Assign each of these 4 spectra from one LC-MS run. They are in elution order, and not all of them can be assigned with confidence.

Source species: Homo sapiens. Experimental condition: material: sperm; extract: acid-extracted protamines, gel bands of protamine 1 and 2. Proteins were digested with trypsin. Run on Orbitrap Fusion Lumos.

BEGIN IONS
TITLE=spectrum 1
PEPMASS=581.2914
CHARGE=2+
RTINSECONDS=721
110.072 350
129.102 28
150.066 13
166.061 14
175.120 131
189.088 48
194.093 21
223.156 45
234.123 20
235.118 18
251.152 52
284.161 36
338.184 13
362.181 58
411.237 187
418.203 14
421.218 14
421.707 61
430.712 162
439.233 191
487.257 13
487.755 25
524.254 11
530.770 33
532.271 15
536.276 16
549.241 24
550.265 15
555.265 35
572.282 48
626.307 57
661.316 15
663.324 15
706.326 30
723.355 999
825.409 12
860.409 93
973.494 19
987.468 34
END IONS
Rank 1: TSLHPAHQDR
Est. probability: 99%
Peak assignments: y1 175.120 | y3 418.203 | y4 555.265 | y5 626.307 | y6 723.355 | y6(2+) 362.181 | y7 860.409 | y7(2+) 430.712 | y8 973.494 | y8(2+) 487.257 | y9(2+) 530.770 | b2 189.088 | b4 439.233 | b9 987.468 | y6-NH3 706.326 | y7-H2O(2+) 421.707 | b3-H2O 284.161 | b4-H2O 421.218 | a4 411.237 | precursor-H2O(2+) 572.282 | internal LH-CO 223.156 | internal HP 235.118 | internal LH 251.152 | internal SLH 338.184 | internal PAHQD 549.241 | Imm-H 110.072

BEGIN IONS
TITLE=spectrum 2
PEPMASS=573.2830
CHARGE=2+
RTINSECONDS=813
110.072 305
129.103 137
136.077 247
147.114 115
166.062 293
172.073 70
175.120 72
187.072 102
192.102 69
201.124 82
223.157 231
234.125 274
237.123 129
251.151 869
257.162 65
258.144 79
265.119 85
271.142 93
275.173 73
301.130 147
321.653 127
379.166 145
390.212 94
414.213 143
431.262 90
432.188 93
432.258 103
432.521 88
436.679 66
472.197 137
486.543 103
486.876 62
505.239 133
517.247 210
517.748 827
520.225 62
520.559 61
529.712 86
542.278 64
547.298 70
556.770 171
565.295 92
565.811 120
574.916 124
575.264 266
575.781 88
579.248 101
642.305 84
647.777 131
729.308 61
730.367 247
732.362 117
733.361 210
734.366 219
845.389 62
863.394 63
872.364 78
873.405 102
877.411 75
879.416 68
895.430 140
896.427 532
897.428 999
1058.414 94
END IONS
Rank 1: LHYGEN(deam)GVQK
Est. probability: 95%
Peak assignments: y1 147.114 | y2 275.173 | y4 431.262 | y7 732.362 | y8 895.430 | b2 251.151 | b3 414.213 | y1-H2O 129.103 | y2-H2O 257.162 | y2-NH3 258.144 | y8-H2O 877.411 | a2 223.157 | Imm-H 110.072 | Imm-Y 136.077

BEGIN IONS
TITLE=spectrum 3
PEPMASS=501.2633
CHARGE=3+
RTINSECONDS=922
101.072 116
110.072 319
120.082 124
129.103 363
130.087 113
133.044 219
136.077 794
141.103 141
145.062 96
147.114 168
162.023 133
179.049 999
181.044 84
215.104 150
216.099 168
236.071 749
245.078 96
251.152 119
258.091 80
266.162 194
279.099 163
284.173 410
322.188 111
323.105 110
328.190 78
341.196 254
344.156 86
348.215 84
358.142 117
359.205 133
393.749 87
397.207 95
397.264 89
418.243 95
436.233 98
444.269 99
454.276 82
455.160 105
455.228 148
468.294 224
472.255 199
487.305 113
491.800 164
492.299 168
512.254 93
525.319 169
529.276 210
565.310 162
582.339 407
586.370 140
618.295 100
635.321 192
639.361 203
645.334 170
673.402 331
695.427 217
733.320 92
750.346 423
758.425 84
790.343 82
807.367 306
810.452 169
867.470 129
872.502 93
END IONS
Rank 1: KSQQYD(cam)LNALHK
Est. probability: 75%
Runners-up: other [25%]
Peak assignments: y1 147.114 | y2 284.173 | y3 397.264 | y4 468.294 | y5 582.339 | y6 695.427 | y6(2+) 348.215 | y7 867.470 | b4 472.255 | b5 635.321 | b6 807.367 | y1-H2O 129.103 | y1-NH3 130.087 | y2-H2O 266.162 | y5-NH3 565.310 | b4-NH3 455.228 | b5-NH3 618.295 | b6-NH3 790.343 | internal ALH 322.188 | internal SQQ 344.156 | internal NALH 436.233 | Imm-Q 101.072 | Imm-H 110.072 | Imm-Y 136.077

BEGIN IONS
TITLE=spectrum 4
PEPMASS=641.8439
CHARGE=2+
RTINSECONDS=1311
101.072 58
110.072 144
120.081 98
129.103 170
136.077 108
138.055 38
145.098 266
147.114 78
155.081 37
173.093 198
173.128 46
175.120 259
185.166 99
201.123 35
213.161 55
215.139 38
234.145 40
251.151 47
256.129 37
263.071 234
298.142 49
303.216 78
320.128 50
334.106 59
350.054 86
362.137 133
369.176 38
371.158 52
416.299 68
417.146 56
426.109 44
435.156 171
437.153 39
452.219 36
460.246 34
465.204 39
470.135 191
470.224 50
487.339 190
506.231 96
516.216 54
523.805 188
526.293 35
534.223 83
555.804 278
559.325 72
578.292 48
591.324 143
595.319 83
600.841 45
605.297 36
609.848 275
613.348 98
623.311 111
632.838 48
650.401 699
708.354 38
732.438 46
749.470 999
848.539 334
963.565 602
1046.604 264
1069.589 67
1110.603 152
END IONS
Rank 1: TAM(ox)DVVYALKR
Est. probability: 99%
Peak assignments: y1 175.120 | y2 303.216 | y3 416.299 | y4 487.339 | y5 650.401 | y6 749.470 | y7 848.539 | y8 963.565 | y9 1110.603 | y9(2+) 555.804 | y10(2+) 591.324 | b2 173.093 | b3 320.128 | b4 435.156 | b5 534.223 | y6-NH3 732.438 | y9-CH4SO 1046.604 | y9-CH4SO(2+) 523.805 | y10-CH4SO(2+) 559.325 | b2-H2O 155.081 | b3-CH4SO 256.129 | b4-CH4SO 371.158 | b4-H2O 417.146 | b5-CH4SO 470.224 | b5-H2O 516.216 | a2 145.098 | a5 506.231 | precursor-CH4SO(2+) 609.848 | precursor-H2O(2+) 632.838 | internal M(ox)D 263.071 | internal AM(ox)D 334.106 | internal M(ox)DV 362.137 | Imm-Y 136.077